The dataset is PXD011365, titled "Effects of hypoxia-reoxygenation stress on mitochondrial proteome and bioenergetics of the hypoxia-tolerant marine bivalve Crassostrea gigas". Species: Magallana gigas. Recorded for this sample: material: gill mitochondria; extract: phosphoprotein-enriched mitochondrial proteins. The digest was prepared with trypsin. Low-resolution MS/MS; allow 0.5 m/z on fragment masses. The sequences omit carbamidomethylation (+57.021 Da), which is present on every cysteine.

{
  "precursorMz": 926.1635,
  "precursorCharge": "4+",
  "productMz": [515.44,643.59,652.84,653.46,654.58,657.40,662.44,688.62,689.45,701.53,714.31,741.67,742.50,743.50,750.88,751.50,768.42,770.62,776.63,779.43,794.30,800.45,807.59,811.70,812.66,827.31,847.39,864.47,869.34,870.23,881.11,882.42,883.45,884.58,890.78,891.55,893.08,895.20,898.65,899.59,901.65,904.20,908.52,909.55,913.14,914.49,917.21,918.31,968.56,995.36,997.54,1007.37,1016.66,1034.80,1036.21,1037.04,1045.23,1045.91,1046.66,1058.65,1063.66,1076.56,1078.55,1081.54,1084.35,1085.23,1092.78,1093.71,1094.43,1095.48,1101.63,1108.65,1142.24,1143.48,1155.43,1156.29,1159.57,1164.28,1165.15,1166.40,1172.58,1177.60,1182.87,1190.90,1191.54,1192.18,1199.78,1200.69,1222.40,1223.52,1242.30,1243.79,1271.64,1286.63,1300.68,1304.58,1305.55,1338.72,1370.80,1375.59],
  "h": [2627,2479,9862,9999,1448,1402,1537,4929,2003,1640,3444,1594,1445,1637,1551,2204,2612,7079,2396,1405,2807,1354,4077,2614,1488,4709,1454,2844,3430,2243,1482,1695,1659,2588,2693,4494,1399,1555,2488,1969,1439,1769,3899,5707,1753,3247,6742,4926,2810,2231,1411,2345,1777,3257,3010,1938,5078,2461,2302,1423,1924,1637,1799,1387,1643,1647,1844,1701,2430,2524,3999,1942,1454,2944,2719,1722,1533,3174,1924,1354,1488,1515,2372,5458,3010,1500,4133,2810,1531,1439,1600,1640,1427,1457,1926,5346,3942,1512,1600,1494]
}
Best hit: NSDWSNNLQINDVIGNTNNNVAPLSCCSFYDR
ID confidence: high
Modified residues: only the fixed ones; Calculated mass: 3700.6271 Da; Precursor error: -0.6 ppm; Matched intensity: 19%; Backbone bonds with an ion: 10 of 31; Precursor neutral mass: 3700.625 Da; Residues whose order the peaks leave open: N1-I10, N11-V13, T17-V21, P23-L24, C27-R32
Fragment annotation: 652.84 (y10 2+) | 1304.58 (y10) | 1045.23 (y18 2+) | 1199.78 (b22 2+) | 1101.63 (y19 2+) | 1305.55 (y10 13C) | 1164.28 (b21 2+) | 1094.43 (y8) | 1007.37 (y7) | 1016.66 (y17 2+) | 1375.59 (y11) | 1172.58 (b10) | 1286.63 (b11 or y10-H2O) | 847.39 (y6) | 893.08 (b16 2+)